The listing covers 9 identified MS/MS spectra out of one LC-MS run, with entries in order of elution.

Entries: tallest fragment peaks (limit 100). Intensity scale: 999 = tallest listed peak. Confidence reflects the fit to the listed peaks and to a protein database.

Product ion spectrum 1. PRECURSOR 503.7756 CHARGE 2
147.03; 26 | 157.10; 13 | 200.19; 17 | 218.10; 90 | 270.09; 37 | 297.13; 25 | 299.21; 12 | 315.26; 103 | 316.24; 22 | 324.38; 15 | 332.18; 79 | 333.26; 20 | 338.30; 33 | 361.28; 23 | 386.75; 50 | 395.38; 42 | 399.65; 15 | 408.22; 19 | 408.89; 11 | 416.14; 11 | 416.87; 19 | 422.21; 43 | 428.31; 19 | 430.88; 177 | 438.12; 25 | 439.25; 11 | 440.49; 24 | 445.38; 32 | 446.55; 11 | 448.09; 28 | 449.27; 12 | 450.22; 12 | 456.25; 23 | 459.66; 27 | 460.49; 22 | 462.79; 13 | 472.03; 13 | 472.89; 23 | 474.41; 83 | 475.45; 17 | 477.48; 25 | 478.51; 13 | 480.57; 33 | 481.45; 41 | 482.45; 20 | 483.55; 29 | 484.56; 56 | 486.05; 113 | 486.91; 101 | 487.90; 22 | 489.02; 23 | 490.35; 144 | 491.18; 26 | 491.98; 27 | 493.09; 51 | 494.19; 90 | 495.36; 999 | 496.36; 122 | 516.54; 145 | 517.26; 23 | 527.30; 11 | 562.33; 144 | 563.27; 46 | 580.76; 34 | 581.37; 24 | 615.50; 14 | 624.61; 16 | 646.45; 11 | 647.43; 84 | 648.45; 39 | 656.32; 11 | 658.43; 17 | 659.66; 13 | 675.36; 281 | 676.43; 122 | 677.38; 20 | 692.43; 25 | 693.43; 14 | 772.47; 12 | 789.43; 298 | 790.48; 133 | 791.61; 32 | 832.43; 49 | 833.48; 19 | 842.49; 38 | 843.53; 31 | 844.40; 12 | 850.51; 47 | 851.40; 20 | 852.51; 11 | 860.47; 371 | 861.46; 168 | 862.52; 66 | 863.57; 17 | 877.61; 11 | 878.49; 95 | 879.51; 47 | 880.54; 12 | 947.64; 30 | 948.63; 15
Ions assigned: 147.03 (y1) | 218.10 (y2) | 332.18 (y3) | 361.28 (b3) | 430.88 (b8++) | 445.38 (y4) | 446.55 (y4 isotope) | 562.33 (b5) | 563.27 (b5 isotope) | 647.43 (a6) | 675.36 (b6) | 676.43 (b6 isotope) | 789.43 (b7) | 790.48 (b7 isotope) | 842.49 (b8-H2O) | 850.51 (y8) | 851.40 (y8 isotope) | 860.47 (b8) | 861.46 (b8 isotope)
Sequences that fit:
1. RGFSNINAK (confident, 99%)
Mass error: +1.1 ppm
Share of listed intensity explained: 37%
Bond coverage: 6 of 8
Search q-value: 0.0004
From protein: Large ribosomal subunit protein uL15 (rplO, Q8E7S2)
Protein positions: 64-72

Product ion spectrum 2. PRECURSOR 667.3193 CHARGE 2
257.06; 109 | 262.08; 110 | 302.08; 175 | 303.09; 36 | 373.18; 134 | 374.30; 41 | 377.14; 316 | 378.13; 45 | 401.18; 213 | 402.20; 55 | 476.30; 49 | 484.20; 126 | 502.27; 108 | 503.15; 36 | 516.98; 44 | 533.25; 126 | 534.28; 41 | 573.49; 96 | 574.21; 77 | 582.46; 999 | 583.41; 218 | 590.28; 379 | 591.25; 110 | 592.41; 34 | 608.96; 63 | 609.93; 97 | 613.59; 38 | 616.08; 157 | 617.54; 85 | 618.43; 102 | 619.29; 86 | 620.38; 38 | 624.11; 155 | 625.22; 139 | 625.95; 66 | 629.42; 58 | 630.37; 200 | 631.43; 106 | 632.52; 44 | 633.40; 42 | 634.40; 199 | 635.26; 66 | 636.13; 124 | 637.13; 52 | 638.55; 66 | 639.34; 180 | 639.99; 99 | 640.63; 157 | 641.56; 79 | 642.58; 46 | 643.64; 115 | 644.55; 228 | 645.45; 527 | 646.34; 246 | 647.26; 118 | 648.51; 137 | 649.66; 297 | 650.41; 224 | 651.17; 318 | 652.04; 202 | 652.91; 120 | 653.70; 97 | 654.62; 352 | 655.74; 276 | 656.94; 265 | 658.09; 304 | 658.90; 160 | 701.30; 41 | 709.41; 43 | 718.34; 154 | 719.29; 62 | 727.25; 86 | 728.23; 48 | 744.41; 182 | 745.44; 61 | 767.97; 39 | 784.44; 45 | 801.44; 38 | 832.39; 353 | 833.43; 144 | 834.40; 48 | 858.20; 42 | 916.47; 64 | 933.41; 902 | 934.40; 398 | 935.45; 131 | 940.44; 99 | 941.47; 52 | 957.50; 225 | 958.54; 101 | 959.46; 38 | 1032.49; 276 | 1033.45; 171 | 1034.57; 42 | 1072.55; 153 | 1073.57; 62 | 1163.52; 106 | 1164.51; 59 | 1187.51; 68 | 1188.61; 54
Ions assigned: 262.08 (y2) | 302.08 (b3) | 373.18 (a4) | 377.14 (y3) | 378.13 (y3 isotope) | 401.18 (b4) | 402.20 (b4 isotope) | 476.30 (y4) | 484.20 (b5-H2O) | 502.27 (b5) | 503.15 (b5 isotope) | 533.25 (y5) | 534.28 (y5 isotope) | 582.46 (y11++) | 590.28 (y6) | 591.25 (y6 isotope) | 658.09 (parent-H2O++) | 701.30 (y7-NH3) | 718.34 (y7) | 719.29 (y7 isotope) | 727.25 (b7-NH3) | 728.23 (b7-NH3 isotope) | 744.41 (b7) | 745.44 (b7 isotope) | 784.44 (b8-NH3) | 801.44 (b8) | 832.39 (y8) | 833.43 (y8 isotope) | 916.47 (y9-NH3) | 933.41 (y9) | 934.40 (y9 isotope) | 940.44 (b10-NH3) | 941.47 (b10-NH3 isotope) | 957.50 (b10) | 958.54 (b10 isotope) | 1032.49 (y10) | 1033.45 (y10 isotope) | 1072.55 (b11) | 1073.57 (b11 isotope) | 1163.52 (y11) | 1164.51 (y11 isotope) | 1187.51 (b12) | 1188.61 (b12 isotope)
Sequences that fit:
1. VAMVTNQGGVDDK (fairly confident, 90%)
Mass error: -7.7 ppm
Share of listed intensity explained: 50%
Bond coverage: 11 of 12
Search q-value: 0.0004

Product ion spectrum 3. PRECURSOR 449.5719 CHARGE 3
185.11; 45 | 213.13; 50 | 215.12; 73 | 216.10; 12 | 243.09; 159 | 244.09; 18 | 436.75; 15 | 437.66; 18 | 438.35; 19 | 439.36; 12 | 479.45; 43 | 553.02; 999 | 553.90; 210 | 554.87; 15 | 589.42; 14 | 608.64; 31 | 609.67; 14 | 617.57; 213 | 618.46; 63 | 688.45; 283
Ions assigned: 215.12 (a2) | 243.09 (b2) | 479.45 (y7++) | 553.02 (y8++) | 617.57 (y9++)
Sequences that fit:
1. IEFYQEVYKK (confident, 99%)
Mass error: +1.5 ppm
Share of listed intensity explained: 65%
Bond coverage: 3 of 9
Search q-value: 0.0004

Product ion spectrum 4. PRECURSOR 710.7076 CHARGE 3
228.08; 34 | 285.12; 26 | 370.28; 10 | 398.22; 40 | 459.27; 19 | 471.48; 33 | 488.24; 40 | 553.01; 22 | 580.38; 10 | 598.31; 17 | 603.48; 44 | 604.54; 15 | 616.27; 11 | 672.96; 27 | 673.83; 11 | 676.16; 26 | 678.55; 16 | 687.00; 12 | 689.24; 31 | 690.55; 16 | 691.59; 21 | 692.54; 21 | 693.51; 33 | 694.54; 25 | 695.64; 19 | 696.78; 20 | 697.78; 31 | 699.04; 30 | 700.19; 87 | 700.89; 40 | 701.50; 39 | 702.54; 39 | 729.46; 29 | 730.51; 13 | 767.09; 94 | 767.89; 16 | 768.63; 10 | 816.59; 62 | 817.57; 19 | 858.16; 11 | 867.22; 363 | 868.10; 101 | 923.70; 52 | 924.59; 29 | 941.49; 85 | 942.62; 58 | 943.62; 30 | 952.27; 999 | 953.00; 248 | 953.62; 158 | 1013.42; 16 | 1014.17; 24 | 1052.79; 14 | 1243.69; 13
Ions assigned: 228.08 (b2) | 285.12 (b3) | 398.22 (b4) | 672.96 (y19+++) | 693.51 (y13-H2O++) | 699.04 (b14-H2O++) | 702.54 (y13++) | 767.09 (y14++) | 816.59 (y15++) | 867.22 (y16++) | 923.70 (y17++) | 952.27 (y18++)
Sequences that fit:
1. NIGITVEGTEVTVTRPNDSK (fairly confident, 90%)
Mass error: +2.1 ppm
Share of listed intensity explained: 54%
Bond coverage: 7 of 19
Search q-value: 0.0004
From protein: Large ribosomal subunit protein uL6 (rplF, Q8E7S6)
Protein positions: 40-59

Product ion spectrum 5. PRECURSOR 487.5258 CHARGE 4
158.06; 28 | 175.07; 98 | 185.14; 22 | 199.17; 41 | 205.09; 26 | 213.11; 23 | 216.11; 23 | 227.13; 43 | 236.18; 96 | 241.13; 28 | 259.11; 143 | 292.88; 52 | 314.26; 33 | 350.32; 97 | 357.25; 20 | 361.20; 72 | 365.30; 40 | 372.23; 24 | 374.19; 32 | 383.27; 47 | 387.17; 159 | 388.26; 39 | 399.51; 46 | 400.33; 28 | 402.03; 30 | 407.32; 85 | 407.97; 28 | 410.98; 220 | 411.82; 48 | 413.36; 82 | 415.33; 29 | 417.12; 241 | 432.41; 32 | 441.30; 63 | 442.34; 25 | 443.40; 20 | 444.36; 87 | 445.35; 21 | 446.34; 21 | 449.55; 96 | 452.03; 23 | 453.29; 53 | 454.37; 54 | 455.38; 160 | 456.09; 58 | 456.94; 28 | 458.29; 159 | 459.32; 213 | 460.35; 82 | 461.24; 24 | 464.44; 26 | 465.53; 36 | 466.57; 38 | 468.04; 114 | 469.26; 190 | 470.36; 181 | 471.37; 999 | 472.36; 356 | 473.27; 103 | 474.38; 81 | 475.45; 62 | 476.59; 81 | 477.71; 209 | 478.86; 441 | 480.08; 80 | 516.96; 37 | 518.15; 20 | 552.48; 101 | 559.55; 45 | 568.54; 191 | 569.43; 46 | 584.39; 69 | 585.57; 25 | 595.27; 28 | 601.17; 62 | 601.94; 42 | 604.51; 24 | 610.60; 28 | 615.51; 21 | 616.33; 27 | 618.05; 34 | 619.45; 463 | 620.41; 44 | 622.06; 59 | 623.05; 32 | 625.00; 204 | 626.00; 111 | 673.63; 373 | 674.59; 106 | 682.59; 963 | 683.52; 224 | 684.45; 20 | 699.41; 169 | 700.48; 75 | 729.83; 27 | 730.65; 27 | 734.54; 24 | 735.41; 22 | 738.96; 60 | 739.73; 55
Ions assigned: 236.18 (y4++) | 350.32 (y6++) | 374.19 (y3) | 417.12 (b11+++) | 471.37 (y4) | 472.36 (y4 isotope) | 568.54 (b10++) | 584.39 (y5) | 585.57 (y5 isotope) | 625.00 (b11++) | 673.63 (b12-H2O++) | 682.59 (b12++) | 699.41 (y6) | 700.48 (y6 isotope)
Sequences that fit:
1. KLDKTDYLGTLDIPNLK (confident, 99%)
Mass error: +0.8 ppm
Share of listed intensity explained: 39%
Bond coverage: 5 of 16
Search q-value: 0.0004

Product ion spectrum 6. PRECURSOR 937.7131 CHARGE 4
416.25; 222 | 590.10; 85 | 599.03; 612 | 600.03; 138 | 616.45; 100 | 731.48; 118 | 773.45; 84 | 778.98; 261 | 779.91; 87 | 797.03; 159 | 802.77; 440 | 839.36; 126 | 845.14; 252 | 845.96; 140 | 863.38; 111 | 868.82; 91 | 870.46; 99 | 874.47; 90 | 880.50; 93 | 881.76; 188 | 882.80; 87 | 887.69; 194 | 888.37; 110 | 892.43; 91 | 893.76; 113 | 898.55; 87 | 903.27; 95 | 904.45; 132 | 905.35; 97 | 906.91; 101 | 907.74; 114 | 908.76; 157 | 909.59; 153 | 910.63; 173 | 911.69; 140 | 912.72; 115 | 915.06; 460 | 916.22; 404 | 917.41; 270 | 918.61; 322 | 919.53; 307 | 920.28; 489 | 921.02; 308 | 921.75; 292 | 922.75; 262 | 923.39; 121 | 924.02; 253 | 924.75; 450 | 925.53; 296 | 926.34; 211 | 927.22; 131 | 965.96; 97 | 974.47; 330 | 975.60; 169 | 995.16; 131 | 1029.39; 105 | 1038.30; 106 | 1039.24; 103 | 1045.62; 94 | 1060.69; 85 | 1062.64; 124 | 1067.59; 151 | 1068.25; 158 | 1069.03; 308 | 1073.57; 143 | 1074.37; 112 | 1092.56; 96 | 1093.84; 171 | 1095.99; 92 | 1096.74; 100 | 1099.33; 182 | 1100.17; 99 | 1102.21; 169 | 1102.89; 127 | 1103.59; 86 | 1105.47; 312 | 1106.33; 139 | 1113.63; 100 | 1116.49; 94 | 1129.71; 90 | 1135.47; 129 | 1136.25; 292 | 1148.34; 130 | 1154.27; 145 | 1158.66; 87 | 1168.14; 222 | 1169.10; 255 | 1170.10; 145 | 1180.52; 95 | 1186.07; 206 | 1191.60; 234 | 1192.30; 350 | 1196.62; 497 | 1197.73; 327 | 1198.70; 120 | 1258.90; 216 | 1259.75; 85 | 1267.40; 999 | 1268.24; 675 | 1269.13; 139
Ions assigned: 416.25 (y3) | 616.45 (y5) | 731.48 (y6) | 874.47 (b16++) | 974.47 (y8) | 975.60 (y8 isotope) | 1038.30 (b19++) | 1102.21 (b20++) | 1158.66 (y20++ or b21-H2O++) | 1192.30 (b32+++) | 1267.40 (b23++)
Sequences that fit:
1. DQVTTPQVVNHVNSNNQAQQMAQKLDQDSIQLR (confident, 98%)
Mass error: -4.3 ppm
Share of listed intensity explained: 14%
Bond coverage: 9 of 32
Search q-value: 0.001

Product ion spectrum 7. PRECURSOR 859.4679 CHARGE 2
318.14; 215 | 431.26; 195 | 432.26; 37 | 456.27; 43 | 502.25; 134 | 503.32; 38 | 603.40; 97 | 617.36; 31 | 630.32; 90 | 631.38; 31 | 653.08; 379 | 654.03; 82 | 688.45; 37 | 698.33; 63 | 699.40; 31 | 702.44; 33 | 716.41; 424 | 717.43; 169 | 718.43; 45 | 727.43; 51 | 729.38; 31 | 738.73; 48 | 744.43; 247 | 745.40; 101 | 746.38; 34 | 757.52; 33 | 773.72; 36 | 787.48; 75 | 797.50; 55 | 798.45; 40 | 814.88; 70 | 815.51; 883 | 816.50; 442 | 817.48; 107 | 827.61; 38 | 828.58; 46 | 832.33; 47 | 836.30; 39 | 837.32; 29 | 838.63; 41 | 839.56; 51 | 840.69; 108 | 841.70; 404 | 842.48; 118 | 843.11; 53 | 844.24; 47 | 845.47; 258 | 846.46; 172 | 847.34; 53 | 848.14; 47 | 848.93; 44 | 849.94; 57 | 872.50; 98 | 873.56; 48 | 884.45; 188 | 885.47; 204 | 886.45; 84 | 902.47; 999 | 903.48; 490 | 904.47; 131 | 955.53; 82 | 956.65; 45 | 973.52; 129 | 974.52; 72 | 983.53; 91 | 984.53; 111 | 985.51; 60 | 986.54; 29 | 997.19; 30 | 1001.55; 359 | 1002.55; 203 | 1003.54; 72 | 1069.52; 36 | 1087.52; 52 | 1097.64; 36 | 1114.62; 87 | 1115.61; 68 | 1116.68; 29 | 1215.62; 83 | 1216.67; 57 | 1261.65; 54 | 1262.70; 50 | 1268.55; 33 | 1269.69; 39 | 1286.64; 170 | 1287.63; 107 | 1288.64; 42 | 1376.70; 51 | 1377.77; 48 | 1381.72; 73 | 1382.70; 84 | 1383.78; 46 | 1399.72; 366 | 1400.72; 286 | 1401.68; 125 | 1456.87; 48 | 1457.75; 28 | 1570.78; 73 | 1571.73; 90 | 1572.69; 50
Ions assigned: 318.14 (y3) | 431.26 (y4) | 432.26 (y4 isotope) | 456.27 (b5) | 502.25 (y5) | 503.32 (y5 isotope) | 603.40 (b6) | 630.32 (y6) | 688.45 (a7) | 698.33 (b7-H2O) | 716.41 (b7) | 717.43 (b7 isotope) | 727.43 (y7-NH3) | 744.43 (y7) | 745.40 (y7 isotope) | 787.48 (a8) | 797.50 (b8-H2O) | 815.51 (b8) | 816.50 (b8 isotope) | 845.47 (y8) | 846.46 (y8 isotope) | 849.94 (parent-H2O++) | 872.50 (b9) | 873.56 (b9 isotope) | 884.45 (y9-H2O) | 885.47 (y9-NH3) | 886.45 (y9-NH3 isotope) | 902.47 (y9) | 903.48 (y9 isotope) | 955.53 (b10-H2O) | 956.65 (b10-H2O isotope) | 973.52 (b10) | 974.52 (b10 isotope) | 983.53 (y10-H2O) | 984.53 (y10-NH3) | 985.51 (y10-NH3 isotope) | 1001.55 (y10) | 1002.55 (y10 isotope) | 1069.52 (b11-H2O) | 1087.52 (b11) | 1097.64 (y11-NH3) | 1114.62 (y11) | 1115.61 (y11 isotope) | 1215.62 (b12) | 1216.67 (b12 isotope) | 1261.65 (y12) | 1262.70 (y12 isotope) | 1269.69 (b13-NH3) | 1286.64 (b13) | 1287.63 (b13 isotope) | 1376.70 (y13) | 1377.77 (y13 isotope) | 1381.72 (b14-H2O) | 1382.70 (b14-NH3) | 1383.78 (b14-NH3 isotope) | 1399.72 (b14) | 1400.72 (b14 isotope) | 1456.87 (b15) | 1570.78 (b16)
Sequences that fit:
1. GLAVDFIVGTNQALGNK picked at isotope +1 (fairly confident, 90%)
2. TKNSLTVATGDGAIELK (doubtful, 5%)
The evidence is split between these peptides.
Share of listed intensity explained: 76%
Bond coverage: 13 of 16

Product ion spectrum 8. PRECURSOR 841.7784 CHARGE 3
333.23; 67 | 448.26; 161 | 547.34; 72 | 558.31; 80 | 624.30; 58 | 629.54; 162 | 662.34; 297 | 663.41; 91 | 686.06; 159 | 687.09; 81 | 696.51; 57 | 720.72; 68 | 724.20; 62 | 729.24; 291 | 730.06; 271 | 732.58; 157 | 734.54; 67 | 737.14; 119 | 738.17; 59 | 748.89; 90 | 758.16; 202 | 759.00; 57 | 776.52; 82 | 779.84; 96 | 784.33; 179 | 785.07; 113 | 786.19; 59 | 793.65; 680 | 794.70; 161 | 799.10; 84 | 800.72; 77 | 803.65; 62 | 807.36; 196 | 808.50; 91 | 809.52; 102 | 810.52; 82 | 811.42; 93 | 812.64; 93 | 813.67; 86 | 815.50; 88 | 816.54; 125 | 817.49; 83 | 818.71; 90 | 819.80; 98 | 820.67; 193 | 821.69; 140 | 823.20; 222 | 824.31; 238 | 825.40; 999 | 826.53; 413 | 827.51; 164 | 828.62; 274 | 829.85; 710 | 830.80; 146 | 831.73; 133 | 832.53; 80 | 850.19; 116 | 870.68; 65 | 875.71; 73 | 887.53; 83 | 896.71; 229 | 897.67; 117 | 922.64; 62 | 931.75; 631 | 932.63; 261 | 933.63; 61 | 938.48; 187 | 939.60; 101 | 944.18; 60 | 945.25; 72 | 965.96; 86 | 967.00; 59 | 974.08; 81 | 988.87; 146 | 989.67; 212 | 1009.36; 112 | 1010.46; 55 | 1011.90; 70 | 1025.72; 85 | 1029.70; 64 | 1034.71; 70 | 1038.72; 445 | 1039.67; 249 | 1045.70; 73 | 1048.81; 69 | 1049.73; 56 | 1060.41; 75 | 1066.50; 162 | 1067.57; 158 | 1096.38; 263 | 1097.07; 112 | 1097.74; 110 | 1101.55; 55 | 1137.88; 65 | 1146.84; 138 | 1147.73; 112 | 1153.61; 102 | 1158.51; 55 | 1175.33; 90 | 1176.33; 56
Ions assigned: 333.23 (y3) | 448.26 (y4) | 547.34 (y5) | 629.54 (b12++) | 662.34 (y6) | 663.41 (y6 isotope) | 686.06 (b13++) | 758.16 (b15++) | 793.65 (b16++) | 807.36 (y7-H2O) | 808.50 (y7-H2O isotope) | 825.40 (y7) | 826.53 (y7 isotope) | 850.19 (b17++) | 896.71 (y17++) | 931.75 (b18++) | 938.48 (y8) | 939.60 (y8 isotope) | 1038.72 (b20++) | 1066.50 (y10) | 1096.38 (b21++) | 1101.55 (y21++) | 1146.84 (b22++) | 1153.61 (y11) | 1158.51 (b11) | 1175.33 (b23++)
Sequences that fit:
1. LHASPLIPDDVVISGAIYDVDTGR (confident, 99%)
Mass error: +4.6 ppm
Share of listed intensity explained: 41%
Bond coverage: 15 of 23
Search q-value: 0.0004
From protein: carbonic anhydrase (AX245_01850, A0A0E1EF31)
Protein positions: 137-160

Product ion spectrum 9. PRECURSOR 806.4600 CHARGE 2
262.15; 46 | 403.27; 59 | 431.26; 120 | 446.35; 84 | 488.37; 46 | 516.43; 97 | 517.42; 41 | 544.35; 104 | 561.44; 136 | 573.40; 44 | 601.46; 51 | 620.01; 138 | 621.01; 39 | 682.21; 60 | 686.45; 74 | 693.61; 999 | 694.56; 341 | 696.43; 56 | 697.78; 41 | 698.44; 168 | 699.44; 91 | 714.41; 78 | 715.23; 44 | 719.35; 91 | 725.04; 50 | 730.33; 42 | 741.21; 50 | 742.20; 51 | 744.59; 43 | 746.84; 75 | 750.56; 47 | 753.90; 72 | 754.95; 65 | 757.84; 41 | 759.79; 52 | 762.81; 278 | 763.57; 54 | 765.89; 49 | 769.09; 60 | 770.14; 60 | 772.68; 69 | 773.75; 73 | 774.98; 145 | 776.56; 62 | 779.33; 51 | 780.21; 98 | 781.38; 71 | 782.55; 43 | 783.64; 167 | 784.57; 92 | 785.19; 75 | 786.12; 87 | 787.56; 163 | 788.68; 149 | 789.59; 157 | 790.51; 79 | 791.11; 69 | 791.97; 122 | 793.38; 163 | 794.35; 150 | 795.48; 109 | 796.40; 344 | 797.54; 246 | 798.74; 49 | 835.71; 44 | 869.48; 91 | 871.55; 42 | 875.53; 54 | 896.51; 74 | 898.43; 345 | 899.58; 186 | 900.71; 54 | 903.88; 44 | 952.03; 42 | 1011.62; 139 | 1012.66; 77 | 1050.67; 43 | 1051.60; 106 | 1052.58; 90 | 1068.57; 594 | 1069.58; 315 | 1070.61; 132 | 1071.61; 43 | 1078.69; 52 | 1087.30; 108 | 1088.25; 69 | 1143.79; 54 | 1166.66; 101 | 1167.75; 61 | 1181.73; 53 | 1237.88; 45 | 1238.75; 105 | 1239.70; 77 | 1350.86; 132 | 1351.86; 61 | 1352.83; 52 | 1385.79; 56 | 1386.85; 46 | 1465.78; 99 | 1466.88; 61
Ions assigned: 262.15 (y2) | 403.27 (a4) | 431.26 (b4) | 446.35 (y4) | 516.43 (a5) | 544.35 (b5) | 561.44 (y5) | 573.40 (a6) | 601.46 (b6) | 620.01 (y12++) | 693.61 (y13++) | 696.43 (b7-H2O) | 698.44 (y6) | 699.44 (y6 isotope) | 714.41 (b7) | 715.23 (b7 isotope) | 783.64 (b8-H2O) | 784.57 (b8-H2O isotope) | 896.51 (b9-H2O) | 898.43 (y8) | 899.58 (y8 isotope) | 1011.62 (y9) | 1012.66 (y9 isotope) | 1050.67 (y10-H2O) | 1051.60 (b10) | 1052.58 (b10 isotope) | 1068.57 (y10) | 1069.58 (y10 isotope) | 1166.66 (b11) | 1167.75 (b11 isotope) | 1181.73 (y11) | 1237.88 (b12) | 1238.75 (y12) | 1239.70 (y12 isotope) | 1350.86 (b13) | 1351.86 (b13 isotope) | 1385.79 (y13) | 1386.85 (y13 isotope) | 1465.78 (b14) | 1466.88 (b14 isotope)
Sequences that fit:
1. LIFGIGLSLHDAIDK (confident, 99%)
Mass error: +1.4 ppm
Share of listed intensity explained: 51%
Bond coverage: 12 of 14
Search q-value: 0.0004
From protein: Membrane protein (tmpC_2, A0A0H1U3E5)
Protein positions: 100-114

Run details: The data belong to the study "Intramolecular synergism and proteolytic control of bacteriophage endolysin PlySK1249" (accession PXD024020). The study's record names Streptococcus agalactiae FSL S3-026 and Streptococcus dysgalactiae subsp. equisimilis SK1249. Proteins were digested with trypsin. Fragments were measured at unit resolution, so match them within 0.5 m/z.